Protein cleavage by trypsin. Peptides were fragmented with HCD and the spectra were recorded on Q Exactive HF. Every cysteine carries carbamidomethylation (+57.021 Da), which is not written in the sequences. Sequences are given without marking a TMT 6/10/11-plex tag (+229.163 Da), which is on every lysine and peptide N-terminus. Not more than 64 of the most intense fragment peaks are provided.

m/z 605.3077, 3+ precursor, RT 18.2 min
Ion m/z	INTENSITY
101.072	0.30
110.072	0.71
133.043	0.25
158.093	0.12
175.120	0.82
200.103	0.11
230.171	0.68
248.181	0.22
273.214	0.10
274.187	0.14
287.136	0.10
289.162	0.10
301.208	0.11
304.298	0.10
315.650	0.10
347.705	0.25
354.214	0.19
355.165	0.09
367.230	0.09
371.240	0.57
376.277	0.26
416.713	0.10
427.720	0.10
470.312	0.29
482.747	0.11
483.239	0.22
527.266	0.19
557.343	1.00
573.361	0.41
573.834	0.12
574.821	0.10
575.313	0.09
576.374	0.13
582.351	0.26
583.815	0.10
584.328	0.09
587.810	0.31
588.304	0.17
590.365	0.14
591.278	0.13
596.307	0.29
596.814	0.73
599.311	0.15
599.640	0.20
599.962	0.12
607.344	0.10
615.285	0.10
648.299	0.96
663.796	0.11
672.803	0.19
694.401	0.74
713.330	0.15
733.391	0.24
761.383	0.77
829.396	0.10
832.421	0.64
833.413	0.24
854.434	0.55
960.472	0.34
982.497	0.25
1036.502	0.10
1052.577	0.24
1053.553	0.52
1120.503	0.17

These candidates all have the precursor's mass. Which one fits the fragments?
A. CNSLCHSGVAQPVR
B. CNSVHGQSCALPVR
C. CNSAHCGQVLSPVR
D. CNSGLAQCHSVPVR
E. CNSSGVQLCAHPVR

CNSGLAQCHSVPVR, choice D. Matched b and y ions stand at 4 for A, 4 for B, 4 for C, 19 for D and 4 for E.

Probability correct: 99%
Peak identities: 557.343 (y5), 648.299 (b4), 175.120 (y1), 761.383 (b5), 694.401 (y6), 110.072 (imm H), 230.171 (cleaved tag), 832.421 (b6), 371.240 (y3), 854.434 (y7), 960.472 (b7), 101.072 (imm Q), 470.312 (y4), 982.497 (y8), 133.043 (imm C(cam)), 347.705 (y6++), 733.391 (a5), 483.239 (y8-NH3++), 599.640 (p-H2O+++ M+1), 672.803 (b10++), 354.214 (y3-NH3), 527.266 (y9++), 1120.503 (b8), 713.330 (b11-H2O++), 599.311 (p-H2O+++), 274.187 (y2), 591.278 (b3), 158.093 (y1-NH3), 200.103 (AQ internal), 482.747 (y8-H2O++), 663.796 (b10-H2O++), 427.720 (y7++), 1036.502 (y9-NH3), 583.815 (y10++)